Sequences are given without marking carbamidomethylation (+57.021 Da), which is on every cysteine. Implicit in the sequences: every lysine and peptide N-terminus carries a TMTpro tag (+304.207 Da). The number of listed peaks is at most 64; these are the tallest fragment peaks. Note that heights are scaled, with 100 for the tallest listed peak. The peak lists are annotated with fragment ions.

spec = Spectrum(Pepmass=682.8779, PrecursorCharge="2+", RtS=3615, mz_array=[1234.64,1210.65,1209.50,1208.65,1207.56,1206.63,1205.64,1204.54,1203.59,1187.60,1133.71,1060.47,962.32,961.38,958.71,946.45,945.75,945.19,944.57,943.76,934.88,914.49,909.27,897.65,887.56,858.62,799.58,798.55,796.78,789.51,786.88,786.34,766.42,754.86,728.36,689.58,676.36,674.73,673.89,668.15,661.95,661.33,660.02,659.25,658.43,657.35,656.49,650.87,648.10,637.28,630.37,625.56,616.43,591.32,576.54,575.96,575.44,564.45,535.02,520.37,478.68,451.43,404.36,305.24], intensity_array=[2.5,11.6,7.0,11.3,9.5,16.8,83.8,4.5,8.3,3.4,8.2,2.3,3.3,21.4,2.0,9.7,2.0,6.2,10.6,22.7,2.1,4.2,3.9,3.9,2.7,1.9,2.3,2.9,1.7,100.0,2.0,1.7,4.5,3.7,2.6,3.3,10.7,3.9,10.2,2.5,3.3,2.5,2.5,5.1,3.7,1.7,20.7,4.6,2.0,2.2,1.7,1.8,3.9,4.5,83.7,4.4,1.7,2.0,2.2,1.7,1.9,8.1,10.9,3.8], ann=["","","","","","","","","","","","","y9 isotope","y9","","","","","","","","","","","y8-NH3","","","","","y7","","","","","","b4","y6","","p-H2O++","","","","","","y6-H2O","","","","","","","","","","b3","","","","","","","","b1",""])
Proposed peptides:
1. VGDLPPGSYR, probability 0.90
Mods: only the fixed ones
Chemical formula: C55[13C]7H98N14[15N]2O18
Theoretical neutral mass: 1363.7421 Da
Mass error: -0.6 ppm
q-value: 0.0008
Organism: Mus musculus
Precursor neutral mass: 1363.741 Da
Residues whose order the peaks leave open: G2-D3, P5-R10

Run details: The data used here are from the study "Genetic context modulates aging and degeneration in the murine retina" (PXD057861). The sample derives from Mus musculus. Recorded for this sample: material: retina; mixed conditions: nine mouse strains at 4, 12 and 18 months, both sexes, plus pooled carrier channel. Proteins were proteolysed with trypsin. Fragmentation was carried out by CID, with Orbitrap Eclipse as the instrument. MS2 resolution: low (0.5 m/z tolerance).